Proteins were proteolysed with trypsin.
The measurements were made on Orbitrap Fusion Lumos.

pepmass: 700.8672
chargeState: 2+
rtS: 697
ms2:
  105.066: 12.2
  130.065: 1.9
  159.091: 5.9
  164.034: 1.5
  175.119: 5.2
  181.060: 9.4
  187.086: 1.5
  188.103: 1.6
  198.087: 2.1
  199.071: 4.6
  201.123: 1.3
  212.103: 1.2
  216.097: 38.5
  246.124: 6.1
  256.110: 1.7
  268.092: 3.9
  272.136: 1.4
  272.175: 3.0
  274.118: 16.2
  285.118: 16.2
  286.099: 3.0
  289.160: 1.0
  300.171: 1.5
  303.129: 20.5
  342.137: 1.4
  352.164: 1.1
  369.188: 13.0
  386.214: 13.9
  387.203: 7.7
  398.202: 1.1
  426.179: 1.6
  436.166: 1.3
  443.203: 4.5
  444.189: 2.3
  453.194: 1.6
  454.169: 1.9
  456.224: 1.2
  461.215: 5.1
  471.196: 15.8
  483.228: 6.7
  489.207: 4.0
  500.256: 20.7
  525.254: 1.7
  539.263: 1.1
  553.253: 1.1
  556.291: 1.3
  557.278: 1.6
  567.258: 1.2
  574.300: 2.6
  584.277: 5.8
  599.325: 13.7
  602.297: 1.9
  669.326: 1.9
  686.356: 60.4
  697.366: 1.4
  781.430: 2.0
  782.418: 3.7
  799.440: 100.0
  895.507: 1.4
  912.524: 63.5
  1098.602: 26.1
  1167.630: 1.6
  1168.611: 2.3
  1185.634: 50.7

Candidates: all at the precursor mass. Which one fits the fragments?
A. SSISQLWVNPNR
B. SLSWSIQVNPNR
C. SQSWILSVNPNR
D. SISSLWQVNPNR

It's C: SQSWILSVNPNR.

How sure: 99%
Identified fragments: 159.091 -> W immonium; 175.119 -> y1; 188.103 -> a2; 198.087 -> b2-H2O; 199.071 -> b2-NH3; 201.123 -> internal LS; 212.103 -> internal NP; 216.097 -> b2; 246.124 -> internal SW-CO; 272.136 -> y2-NH3; 272.175 -> internal WI-CO; 274.118 -> internal SW; 285.118 -> b3-H2O; 289.160 -> y2; 300.171 -> internal WI; 303.129 -> b3; 369.188 -> y3-NH3; 386.214 -> y3; 387.203 -> internal SWI; 398.202 -> internal SVNP; 461.215 -> a4; 471.196 -> b4-H2O; 483.228 -> y4-NH3; 489.207 -> b4; 500.256 -> y4; 574.300 -> a5; 584.277 -> b5-H2O; 599.325 -> y5; 602.297 -> b5; 669.326 -> y6-NH3; 686.356 -> y6; 697.366 -> b6-H2O; 781.430 -> y7-H2O; 782.418 -> y7-NH3; 799.440 -> y7; 912.524 -> y8; 1098.602 -> y9; 1167.630 -> y10-H2O; 1168.611 -> y10-NH3; 1185.634 -> y10